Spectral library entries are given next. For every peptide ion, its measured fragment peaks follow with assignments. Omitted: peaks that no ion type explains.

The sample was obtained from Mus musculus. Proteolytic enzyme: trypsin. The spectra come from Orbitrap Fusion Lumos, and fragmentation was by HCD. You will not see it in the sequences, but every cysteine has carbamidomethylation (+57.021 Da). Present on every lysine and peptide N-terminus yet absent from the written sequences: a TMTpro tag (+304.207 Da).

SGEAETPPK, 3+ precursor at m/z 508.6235
102.055	11	imm E
274.690	45	y2++
305.214	25	intact tag
323.220	43	y3++
365.227	38	y4-NH3++
392.247	9	b1+
449.267	8	b2+
451.320	53	y1+
548.373	100	y2+
550.316	6	a3+
578.310	46	b3+
621.351	5	a4+
645.427	24	y3+
649.347	31	b4+
750.394	9	a5+
778.390	37	b5+
851.443	7	a6+
861.430	5	b6-H2O+
879.442	6	b6+
Est. probability: 99%

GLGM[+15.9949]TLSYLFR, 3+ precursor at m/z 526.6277
120.081	5	imm F
136.076	24	imm Y
158.092	4	y1-NH3+
175.119	17	y1+
187.144	5	int TL-CO
215.139	2	int TL
223.108	4	int SY-CO
233.165	3	int LF-CO
251.103	6	int SY
261.159	2	int LF
277.154	2	int YL
305.161	9	y2-NH3+
305.215	5	intact tag
322.188	8	y2+
346.176	2	int LSY-H2O
362.236	15	b1+
364.187	5	int LSY
418.245	4	y3-NH3+
435.272	13	y3+
447.325	6	a2+
475.320	22	b2+
504.349	2	a3+
532.342	75	b3+
581.308	2	y4-NH3+
598.335	22	y4+
615.379	8	b4-CH4SO+
667.356	2	y5-H2O+
668.344	2	y5-NH3+
679.377	20	b4+
685.367	100	y5+
716.427	4	b5-CH4SO+
752.427	3	a5+
762.415	11	b5-H2O+
780.427	20	b5+
798.452	21	y6+
881.483	3	y7-H2O+
899.499	18	y7+
962.526	2	b7-H2O+
Est. probability: 99%